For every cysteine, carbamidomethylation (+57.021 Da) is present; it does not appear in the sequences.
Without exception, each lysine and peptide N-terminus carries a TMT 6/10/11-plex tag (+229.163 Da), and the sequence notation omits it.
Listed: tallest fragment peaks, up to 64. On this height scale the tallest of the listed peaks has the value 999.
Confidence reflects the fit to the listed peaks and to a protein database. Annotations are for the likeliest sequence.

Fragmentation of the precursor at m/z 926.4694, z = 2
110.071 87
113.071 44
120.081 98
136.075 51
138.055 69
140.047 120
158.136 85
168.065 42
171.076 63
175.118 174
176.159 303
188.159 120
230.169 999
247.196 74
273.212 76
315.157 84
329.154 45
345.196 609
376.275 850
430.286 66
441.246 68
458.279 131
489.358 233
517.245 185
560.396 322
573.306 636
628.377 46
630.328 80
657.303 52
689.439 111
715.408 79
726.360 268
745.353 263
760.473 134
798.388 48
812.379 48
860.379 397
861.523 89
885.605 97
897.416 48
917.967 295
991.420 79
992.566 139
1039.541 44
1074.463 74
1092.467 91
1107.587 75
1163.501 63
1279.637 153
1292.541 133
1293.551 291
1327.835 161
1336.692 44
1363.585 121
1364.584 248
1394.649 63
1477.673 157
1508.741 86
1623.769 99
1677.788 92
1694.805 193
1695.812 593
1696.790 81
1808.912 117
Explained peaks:
230.169,cleaved tag
345.196,b1
376.275,y1
430.286,a2
458.279,b2
489.358,y2
560.396,y3
573.306,b3
630.328,b4
689.439,y4
745.353,b5
760.473,y5
860.379,b6
861.523,y6
991.420,b7
992.566,y7
1074.463,b8-H2O
1092.467,b8
1107.587,y8
1163.501,b9
1279.637,y10
1292.541,b10
1363.585,b11
Sequence: DLDGDDMTAEAIK (confidence 0.90)
Modifications: only the fixed ones | Theoretical neutral mass: 1850.9337 Da | Precursor error: -5.1 ppm | Observed mass: 1850.924 Da | Order not fixed by the main ion series: none

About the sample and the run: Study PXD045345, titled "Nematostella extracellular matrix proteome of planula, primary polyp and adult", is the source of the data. Sample source (organism): Nematostella vectensis. Digestion was done with trypsin. The instrument in this experiment was Q Exactive.